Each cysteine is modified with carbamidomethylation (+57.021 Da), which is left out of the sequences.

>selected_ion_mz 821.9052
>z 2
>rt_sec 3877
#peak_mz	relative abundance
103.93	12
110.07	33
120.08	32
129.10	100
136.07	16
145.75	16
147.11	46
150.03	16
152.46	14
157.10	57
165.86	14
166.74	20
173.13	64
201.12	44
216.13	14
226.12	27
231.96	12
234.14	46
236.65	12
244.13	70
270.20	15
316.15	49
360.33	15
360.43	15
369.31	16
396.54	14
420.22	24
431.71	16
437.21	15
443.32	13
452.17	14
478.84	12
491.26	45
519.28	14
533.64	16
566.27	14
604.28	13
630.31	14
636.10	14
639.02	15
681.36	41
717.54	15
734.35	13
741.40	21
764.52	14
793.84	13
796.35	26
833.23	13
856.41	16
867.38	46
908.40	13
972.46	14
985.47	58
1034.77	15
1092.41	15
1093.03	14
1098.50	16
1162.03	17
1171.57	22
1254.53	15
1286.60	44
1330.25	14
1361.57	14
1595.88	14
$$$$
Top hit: [Carbamyl]-LSIDSVEDHLAWSK - very strong, 99%
Modifications: carbamylation on the N-terminus
Calculated mass: 1641.7999 Da
Mass error: -2.4 ppm
Precursor neutral mass: 1641.796 Da
Peak labels:
| m/z | ion |
|---|---|
| 129.10 | a1 |
| 244.13 | b2 |
| 985.47 | y8 |
| 157.10 | b1 |
| 316.15 | int(SID) |
| 234.14 | y2 |
| 147.11 | y1 |
| 491.26 | y4 |
| 1286.60 | y11 |
| 110.07 | imm(H) |
| 226.12 | b2-H2O |
| 420.22 | y3 |
| 1171.57 | y10 |
| 741.40 | y6 |
| 437.21 | int(DHLA) |
| 216.13 | a2 |

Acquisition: Sample organism: Homo sapiens. Conditions of this sample: clinical group: histologically normal; time: adult; material: liver; extract: basic reversed-phase peptide fractionation; method: basic reversed-phase fractionation, LTQ Orbitrap Velos; fraction: 12. The data were collected using HCD fragmentation.